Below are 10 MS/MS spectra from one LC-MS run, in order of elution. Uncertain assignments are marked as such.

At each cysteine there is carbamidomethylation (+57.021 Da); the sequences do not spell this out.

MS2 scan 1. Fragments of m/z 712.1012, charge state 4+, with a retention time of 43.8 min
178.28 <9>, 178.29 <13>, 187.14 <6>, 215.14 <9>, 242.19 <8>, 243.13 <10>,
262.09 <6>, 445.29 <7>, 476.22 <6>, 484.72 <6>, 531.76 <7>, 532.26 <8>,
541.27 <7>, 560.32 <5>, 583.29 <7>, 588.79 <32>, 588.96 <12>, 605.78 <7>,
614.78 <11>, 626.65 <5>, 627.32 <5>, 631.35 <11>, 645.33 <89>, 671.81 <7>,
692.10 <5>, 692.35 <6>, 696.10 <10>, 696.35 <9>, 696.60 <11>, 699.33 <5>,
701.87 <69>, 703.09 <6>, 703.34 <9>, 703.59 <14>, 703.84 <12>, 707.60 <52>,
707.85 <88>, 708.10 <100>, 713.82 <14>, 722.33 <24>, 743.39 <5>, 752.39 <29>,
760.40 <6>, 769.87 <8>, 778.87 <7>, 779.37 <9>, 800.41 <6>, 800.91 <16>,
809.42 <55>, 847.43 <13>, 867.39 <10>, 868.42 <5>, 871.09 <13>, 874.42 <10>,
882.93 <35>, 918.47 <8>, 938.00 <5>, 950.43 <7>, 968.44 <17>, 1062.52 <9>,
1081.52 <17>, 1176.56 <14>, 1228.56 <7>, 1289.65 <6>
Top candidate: IEKDW(+31.99)YTLM(+15.99)NTIINGSASEADAARK - 85%
PTMs: dioxidation on W5 and oxidation on M9
Formula: C121H193N33O44S
Explained peaks: y4 445.29; y5 560.32; y6 631.35; y7 760.40; y8 847.43; y9 918.47; y11 1062.52; y11 2+ 531.76; y12 1176.56; y12 2+ 588.79; y13 1289.65; y13 2+ 645.33; y14 2+ 701.87; y15 2+ 752.39; y16 2+ 809.42; y17 2+ 882.93; y17 3+ 588.96; y18 3+ 626.65; y23 3+ 868.42; b2 243.13; b6 867.39; b7 968.44; b7 2+ 484.72; b8 1081.52; b8 2+ 541.27; b9 1228.56; b9 2+ 614.78; b10 2+ 671.81; b11 2+ 722.33; b12 2+ 778.87; y15-H2O 2+ 743.39; y16-H2O 2+ 800.41; y16-NH3 2+ 800.91; y17-NH3 2+ 874.42; b7-H2O 950.43; b8-H2O 2+ 532.26; b9-H2O 2+ 605.78; b12-H2O 2+ 769.87; a2 215.14; p-CH4SO 4+ 696.10; p-H2O 4+ 707.60; p-NH3 4+ 707.85; internal M(+15.99)N 262.09; internal TLM(+15.99)N 476.22; p-CH4SO 4+ 13C 696.35; p-CH4SO 4+ 13C2 696.60; p-NH3 4+ 13C 708.10; b12 2+ 13C 779.37

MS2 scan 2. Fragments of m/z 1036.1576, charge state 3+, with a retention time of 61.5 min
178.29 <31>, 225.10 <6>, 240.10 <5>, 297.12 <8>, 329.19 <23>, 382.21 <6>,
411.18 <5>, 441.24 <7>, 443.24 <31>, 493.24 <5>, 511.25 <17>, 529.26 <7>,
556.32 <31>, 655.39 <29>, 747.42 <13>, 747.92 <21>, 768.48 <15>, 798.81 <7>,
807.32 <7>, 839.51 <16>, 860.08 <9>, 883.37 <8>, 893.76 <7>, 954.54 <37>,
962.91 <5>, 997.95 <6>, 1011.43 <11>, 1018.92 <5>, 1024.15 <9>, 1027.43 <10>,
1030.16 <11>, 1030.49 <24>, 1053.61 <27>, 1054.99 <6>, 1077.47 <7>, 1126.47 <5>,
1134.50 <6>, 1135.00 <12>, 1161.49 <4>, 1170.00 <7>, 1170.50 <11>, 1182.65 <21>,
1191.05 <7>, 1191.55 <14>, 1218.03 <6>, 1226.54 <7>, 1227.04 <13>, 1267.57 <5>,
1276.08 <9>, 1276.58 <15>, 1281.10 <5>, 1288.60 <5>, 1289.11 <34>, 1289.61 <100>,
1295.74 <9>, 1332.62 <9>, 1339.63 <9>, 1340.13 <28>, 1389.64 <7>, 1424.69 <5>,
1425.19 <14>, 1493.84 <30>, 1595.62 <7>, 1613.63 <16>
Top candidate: SHWSEQQQNNDN(+0.98)GSPTLEVDALVLNPGR - 55%; alternatively SHWSEQQQN(+0.98)NDNGSPTLEVDALVLNPGR - 35%; alternatively SHWSEQQQNN(+0.98)DNGSPTLEVDALVLNPGR - 10%
Too few site-determining ions to place the modification firmly.
Explained peaks for the leading candidate: y3 329.19; y4 443.24; y5 556.32; y6 655.39; y7 768.48; y8 839.51; y9 954.54; y10 1053.61; y11 1182.65; y12 1295.74; y14 1493.84; y14 2+ 747.42; b2 225.10; b3 411.18; b7 883.37; b8 1011.43; b14 1613.63; b14 2+ 807.32; b17 2+ 962.91; b18 2+ 1027.43; b21 2+ 1170.00; b22 2+ 1226.54; b23 2+ 1276.08; b24 2+ 1332.62; b25 2+ 1389.64; y25-H2O 2+ 1339.63; y25-NH3 2+ 1340.13; b14-H2O 1595.62; b14-NH3 2+ 798.81; b18-NH3 2+ 1018.92; b21-NH3 2+ 1161.49; b22-NH3 2+ 1218.03; b23-NH3 2+ 1267.57; p-H2O 3+ 1030.16; p-NH3 3+ 1030.49; internal LNPG 382.21; internal PTLE 441.24; y14 2+ 13C 747.92; b21 2+ 13C 1170.50; b22 2+ 13C 1227.04; b23 2+ 13C 1276.58

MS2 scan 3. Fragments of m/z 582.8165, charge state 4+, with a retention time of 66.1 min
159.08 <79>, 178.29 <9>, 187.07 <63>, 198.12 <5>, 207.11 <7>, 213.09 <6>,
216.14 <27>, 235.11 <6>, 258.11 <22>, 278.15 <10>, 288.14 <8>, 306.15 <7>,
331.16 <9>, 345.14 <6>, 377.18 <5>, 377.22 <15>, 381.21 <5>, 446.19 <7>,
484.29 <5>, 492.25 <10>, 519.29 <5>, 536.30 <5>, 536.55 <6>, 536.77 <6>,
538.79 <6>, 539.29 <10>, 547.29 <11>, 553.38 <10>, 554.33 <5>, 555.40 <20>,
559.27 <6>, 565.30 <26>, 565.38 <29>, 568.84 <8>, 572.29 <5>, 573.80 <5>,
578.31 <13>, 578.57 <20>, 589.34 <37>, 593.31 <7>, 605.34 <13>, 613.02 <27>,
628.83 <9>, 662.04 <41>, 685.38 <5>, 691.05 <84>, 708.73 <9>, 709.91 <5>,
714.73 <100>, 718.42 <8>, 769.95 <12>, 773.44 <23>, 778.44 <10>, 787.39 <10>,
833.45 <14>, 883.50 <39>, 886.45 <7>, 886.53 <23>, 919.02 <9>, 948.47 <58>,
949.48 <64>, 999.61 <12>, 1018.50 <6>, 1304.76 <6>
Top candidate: DAASFAPLHNPAHLIGIEE(+14.02)ALK - 40%; alternatively DAASFAPLHNPAHLIGIE(+14.02)EALK - 40%
Too few site-determining ions to place the modification firmly.
Explained peaks for the leading candidate: y7 773.44; y8 886.53; y9 999.61; y10 2+ 568.84; y12 1304.76; y13 2+ 709.91; y14 2+ 778.44; y14 3+ 519.29; y16 2+ 883.50; y16 3+ 589.34; y17 2+ 919.02; y17 3+ 613.02; y18 3+ 662.04; y19 3+ 691.05; y20 3+ 714.73; y20 4+ 536.30; b2 187.07; b3 258.11; b4 345.14; a2 159.08; p-H2O 4+ 578.31; p-NH3 4+ 578.57; internal SF-CO 207.11; internal SF 235.11; internal ASF-H2O 288.14; internal ASF 306.15; internal AASF 377.18; y20 4+ 13C 536.55

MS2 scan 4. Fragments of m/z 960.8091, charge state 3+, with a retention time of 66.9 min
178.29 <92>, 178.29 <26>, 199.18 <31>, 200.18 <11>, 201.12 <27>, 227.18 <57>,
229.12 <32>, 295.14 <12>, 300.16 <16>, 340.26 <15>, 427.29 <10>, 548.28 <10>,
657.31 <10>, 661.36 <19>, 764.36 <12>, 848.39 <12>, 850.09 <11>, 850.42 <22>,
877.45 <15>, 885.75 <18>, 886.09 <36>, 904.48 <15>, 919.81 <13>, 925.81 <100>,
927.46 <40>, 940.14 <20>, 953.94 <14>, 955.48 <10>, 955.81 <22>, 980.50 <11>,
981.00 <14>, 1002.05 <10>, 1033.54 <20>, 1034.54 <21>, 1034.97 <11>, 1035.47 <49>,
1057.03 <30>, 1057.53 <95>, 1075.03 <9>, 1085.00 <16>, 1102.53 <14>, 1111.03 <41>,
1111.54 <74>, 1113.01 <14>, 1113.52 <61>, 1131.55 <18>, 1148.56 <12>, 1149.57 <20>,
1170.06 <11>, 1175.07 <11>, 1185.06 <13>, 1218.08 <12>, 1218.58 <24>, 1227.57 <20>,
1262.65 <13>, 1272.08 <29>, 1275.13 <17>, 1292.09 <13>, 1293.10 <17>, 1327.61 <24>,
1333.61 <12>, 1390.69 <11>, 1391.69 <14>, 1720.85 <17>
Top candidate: ILLSSM(+15.99)P(+15.99)GCAVTEVEIDGVLHEYSTK - 35%
Explained peaks: y6 764.36; y7 877.45; y9 1033.54; y10 1148.56; y12 1390.69; y22 2+ 1227.57; b2 227.18; b3 340.26; b4 427.29; b6 661.36; b9-CH4SO 927.46; a2 199.18; y9 13C 1034.54; y12 13C 1391.69

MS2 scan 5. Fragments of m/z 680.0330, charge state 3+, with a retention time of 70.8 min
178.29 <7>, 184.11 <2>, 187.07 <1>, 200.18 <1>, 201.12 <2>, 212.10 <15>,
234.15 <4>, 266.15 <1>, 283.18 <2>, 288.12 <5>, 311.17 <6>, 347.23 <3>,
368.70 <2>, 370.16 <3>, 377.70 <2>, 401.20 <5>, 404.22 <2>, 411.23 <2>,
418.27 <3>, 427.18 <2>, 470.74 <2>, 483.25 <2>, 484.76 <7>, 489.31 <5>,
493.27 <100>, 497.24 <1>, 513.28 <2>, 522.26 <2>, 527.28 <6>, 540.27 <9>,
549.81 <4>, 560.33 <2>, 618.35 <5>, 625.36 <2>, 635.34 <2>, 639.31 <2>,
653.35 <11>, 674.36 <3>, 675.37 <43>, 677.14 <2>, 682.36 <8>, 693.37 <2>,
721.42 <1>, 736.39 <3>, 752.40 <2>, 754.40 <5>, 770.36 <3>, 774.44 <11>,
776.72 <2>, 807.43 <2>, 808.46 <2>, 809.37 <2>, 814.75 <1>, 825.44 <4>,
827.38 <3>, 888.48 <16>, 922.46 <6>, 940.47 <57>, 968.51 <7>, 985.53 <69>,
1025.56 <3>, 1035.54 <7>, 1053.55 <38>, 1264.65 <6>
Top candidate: LGPE(+14.02)EITADIPNVGEAALSK - 80%; alternatively LGPEE(+14.02)ITADIPNVGEAALSK - 5%
Too few site-determining ions to place the modification firmly.
Explained peaks for the leading candidate: y2 234.15; y3 347.23; y4 418.27; y5 489.31; y6 618.35; y7 675.37; y8 774.44; y9 888.48; y10 985.53; y10 2+ 493.27; y11 2+ 549.81; y14 2+ 693.37; b4 411.23; b5 540.27; b6 653.35; b7 754.40; b8 825.44; b9 940.47; b10 1053.55; b12 1264.65; y4-NH3 2+ 201.12; y10-NH3 968.51; y10-NH3 2+ 484.76; b5-H2O 522.26; b6-H2O 635.34; b7-H2O 736.39; b8-H2O 807.43; b9-H2O 922.46; b10-H2O 1035.54; a6 625.36; a10 1025.56; p-NH3 3+ 674.36; internal PN-CO 184.11; internal AD 187.07; internal PN 212.10; internal TAD 288.12; internal PNV 311.17; internal PE(+14.02)E 370.16; internal ITAD 401.20; internal GPE(+14.02)E 427.18; internal PE(+14.02)EI 483.25; internal PNVGE 497.24

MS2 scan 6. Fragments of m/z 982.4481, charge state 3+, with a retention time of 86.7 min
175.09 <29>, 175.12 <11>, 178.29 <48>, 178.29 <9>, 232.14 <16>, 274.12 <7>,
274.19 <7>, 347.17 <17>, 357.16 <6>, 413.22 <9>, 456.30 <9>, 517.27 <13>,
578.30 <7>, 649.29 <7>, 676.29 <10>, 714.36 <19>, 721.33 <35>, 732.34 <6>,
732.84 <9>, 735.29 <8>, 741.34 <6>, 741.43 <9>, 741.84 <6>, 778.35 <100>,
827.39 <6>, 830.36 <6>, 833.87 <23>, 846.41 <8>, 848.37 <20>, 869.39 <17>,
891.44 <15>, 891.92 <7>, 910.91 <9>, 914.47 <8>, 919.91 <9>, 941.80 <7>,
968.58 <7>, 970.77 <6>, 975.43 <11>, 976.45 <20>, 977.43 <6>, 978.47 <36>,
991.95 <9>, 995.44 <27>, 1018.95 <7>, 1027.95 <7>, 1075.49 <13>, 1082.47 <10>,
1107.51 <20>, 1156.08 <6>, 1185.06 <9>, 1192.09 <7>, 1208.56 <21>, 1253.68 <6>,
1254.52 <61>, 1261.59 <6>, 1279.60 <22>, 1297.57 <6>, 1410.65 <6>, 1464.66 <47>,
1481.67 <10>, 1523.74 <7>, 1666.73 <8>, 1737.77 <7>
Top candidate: TPEYDELFSGDPIW(+15.99)ATESIGGM(+15.99)GLDGR - 85%; alternatively PTEYDELFSGDPIW(+15.99)ATESIGGM(+15.99)GLDGR - 5%
Two adjacent residues could be the other way round.
PTMs: oxidation on W14 and oxidation on M22
Formula: C128H189N31O47S
Explained peaks for the leading candidate: y1 175.12; y2 232.14; y3 347.17; y5 517.27; y7 721.33; y8 778.35; y9 891.44; y10 978.47; y11 1107.51; y12 1208.56; y13 1279.60; y14 1481.67; y14 2+ 741.34; y16 2+ 846.41; b6 735.29; b7 848.37; b8 995.44; b9 1082.47; b11 1254.52; b13 1464.66; b14 1666.73; b15 1737.77; y8-CH4SO 714.36; y10-CH4SO 914.47; y13-H2O 1261.59; y14-H2O 2+ 732.34; b7-H2O 830.36; b8-H2O 977.43; p-H2O 3+ 976.45; internal W(+15.99)A 274.12; internal PIW(+15.99) 413.22; y14-H2O 2+ 13C 732.84; y14 2+ 13C 741.84

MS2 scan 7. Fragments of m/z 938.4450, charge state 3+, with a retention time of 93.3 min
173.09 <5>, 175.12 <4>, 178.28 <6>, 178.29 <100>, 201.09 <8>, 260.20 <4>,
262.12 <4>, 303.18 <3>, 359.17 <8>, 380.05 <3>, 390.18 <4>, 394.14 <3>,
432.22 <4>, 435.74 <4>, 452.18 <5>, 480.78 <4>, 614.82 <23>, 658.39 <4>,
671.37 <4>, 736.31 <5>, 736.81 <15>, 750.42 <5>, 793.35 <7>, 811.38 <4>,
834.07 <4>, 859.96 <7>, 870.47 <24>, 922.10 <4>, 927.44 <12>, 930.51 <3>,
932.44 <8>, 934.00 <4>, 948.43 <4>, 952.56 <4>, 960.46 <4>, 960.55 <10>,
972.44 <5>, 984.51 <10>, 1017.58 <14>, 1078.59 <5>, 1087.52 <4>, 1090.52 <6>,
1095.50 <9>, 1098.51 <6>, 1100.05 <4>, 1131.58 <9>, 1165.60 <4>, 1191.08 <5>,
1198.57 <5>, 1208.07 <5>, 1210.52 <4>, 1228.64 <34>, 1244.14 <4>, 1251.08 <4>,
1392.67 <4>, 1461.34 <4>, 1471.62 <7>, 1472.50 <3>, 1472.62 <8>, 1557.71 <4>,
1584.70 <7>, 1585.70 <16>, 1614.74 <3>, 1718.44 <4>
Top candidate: NFQFASHM(+15.99)VMFDLPFNPDLLEQR with an M+1 precursor - 20%; alternatively NFQ(+0.98)FASHMVM(+15.99)FDLPFNPDLLEQR - 10%; alternatively NFQ(+0.98)FASHM(+15.99)VMFDLPFNPDLLEQR - 10%; alternatively N(+0.98)FQFASHM(+15.99)VMFDLPFNPDLLEQR - 5%
Explained peaks for the leading candidate: y1 175.12; y2 303.18; y3 432.22; y5 658.39; y7 870.47; y7 2+ 435.74; y8 984.51; y9 1131.58; y10 1228.64; y10 2+ 614.82; y11 2+ 671.37; b2 262.12; b3 390.18; b12 1471.62; b12 2+ 736.31; b13 1584.70; p-NH3 3+ 932.44; internal PFN 359.17; internal MFD 394.14; b12 2+ 13C 736.81; b12 13C 1472.62; b13 13C 1585.70

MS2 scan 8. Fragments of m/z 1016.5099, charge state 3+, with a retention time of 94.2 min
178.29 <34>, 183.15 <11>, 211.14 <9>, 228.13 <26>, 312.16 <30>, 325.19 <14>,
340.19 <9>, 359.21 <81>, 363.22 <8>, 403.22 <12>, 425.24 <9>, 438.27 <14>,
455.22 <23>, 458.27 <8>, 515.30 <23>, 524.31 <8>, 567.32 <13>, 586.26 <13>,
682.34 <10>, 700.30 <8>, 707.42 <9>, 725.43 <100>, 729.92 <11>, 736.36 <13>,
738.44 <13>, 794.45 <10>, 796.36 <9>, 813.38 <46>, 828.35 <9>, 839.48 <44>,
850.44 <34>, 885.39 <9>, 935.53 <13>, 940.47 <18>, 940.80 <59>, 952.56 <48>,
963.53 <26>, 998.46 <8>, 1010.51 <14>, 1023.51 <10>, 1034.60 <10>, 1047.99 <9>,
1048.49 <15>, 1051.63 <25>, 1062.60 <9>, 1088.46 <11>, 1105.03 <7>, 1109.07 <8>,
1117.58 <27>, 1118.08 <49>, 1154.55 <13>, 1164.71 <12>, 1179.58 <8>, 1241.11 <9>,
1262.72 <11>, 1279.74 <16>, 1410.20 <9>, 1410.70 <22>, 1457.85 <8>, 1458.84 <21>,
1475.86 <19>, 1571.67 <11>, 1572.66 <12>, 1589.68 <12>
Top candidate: INPIEDMPYDEN(-17.03)GTPVDIVLNPLGVPSR - 60%
Explained peaks: y3 359.21; y4 458.27; y5 515.30; y7 725.43; y7 2+ 363.22; y8 839.48; y9 952.56; y10 1051.63; y11 1164.71; y12 1279.74; y14 1475.86; y14 2+ 738.44; y21 2+ 1118.08; y23 2+ 1241.11; y26 2+ 1410.70; y26 3+ 940.80; b2 228.13; b3 325.19; b4 438.27; b5 567.32; b6 682.34; b7 813.38; b14 1572.66; y7-H2O 707.42; y9-NH3 935.53; y10-NH3 1034.60; y12-NH3 1262.72; y14-H2O 1457.85; y14-NH3 1458.84; y14-NH3 2+ 729.92; y21-H2O 2+ 1109.07; b7-NH3 796.36; p-H2O 3+ 1010.51; internal PI-CO 183.15; internal PI 211.14; internal PVD 312.16; internal PIE 340.19; internal PVDI 425.24; internal PIED 455.22; internal PVDIV 524.31; internal PIEDM 586.26

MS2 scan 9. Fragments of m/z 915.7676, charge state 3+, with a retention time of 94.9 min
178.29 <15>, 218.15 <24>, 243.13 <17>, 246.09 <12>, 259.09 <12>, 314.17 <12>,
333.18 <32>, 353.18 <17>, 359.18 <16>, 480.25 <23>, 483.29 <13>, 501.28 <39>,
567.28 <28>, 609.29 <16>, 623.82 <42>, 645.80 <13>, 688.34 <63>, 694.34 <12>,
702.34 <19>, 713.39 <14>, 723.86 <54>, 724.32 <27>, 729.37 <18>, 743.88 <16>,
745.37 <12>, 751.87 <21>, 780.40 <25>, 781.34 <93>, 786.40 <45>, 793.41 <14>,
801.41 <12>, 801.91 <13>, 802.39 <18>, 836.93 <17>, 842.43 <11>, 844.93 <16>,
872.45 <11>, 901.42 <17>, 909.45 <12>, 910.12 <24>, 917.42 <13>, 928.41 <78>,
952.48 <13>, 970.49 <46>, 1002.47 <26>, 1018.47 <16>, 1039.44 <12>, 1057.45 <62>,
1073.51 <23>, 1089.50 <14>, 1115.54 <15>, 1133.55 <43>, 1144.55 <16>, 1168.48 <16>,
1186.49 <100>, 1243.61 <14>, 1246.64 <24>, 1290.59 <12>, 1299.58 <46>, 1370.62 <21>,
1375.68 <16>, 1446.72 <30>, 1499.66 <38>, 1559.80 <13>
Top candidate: unidentified

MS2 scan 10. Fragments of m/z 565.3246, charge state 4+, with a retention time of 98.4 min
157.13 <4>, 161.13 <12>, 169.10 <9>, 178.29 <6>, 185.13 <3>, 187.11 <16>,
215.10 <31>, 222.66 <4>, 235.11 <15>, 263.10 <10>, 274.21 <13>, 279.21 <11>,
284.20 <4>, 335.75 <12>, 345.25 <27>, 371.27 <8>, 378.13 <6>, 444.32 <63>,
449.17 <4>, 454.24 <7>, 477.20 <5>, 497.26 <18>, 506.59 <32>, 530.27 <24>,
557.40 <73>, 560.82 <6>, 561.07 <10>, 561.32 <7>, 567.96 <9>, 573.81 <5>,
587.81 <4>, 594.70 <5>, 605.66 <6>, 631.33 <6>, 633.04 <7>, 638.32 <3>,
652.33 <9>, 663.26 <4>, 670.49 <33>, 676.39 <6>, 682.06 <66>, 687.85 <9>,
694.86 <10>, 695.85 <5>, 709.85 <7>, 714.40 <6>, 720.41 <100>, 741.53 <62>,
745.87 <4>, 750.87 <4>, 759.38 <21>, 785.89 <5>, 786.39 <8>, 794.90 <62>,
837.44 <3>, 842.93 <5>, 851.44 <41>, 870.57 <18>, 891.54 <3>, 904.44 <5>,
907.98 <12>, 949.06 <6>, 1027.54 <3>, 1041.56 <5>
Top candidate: no reliable match

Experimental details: Sample source (organism): Escherichia coli. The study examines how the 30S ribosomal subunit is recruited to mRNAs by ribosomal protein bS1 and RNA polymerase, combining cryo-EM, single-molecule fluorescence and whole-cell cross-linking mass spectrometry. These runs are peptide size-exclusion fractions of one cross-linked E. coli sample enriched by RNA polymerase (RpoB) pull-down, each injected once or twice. Conditions of this sample: fraction: peptide SEC fraction 7. Peptides were produced with trypsin as the protease. Measured on Orbitrap Fusion Lumos (HCD).